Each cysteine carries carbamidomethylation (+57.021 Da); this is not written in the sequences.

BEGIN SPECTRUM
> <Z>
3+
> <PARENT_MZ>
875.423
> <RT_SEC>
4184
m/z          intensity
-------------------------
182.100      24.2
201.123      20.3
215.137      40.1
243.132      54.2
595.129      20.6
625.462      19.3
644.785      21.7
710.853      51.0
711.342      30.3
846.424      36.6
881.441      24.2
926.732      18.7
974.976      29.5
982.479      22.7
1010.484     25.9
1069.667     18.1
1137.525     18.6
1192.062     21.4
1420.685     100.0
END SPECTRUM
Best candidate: IETDAFGEIEVPADKYWGAQTQR (60%)
Measured neutral mass: 2623.247 Da
Fragment ions:
mz,ion
215.137,a2
243.132,b2
710.853,y12^2+
846.424,y7
881.441,y15^2+
1420.685,y12

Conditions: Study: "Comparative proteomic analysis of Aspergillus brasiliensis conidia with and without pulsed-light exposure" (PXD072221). Origin (species): Aspergillus brasiliensis CBS 101740. Sample details: strain: CBS 101740; material: conidia; treatment: pulsed light; dose: 1.24 J/cm2. Digestion enzyme: trypsin. These spectra were measured on Q Exactive HF.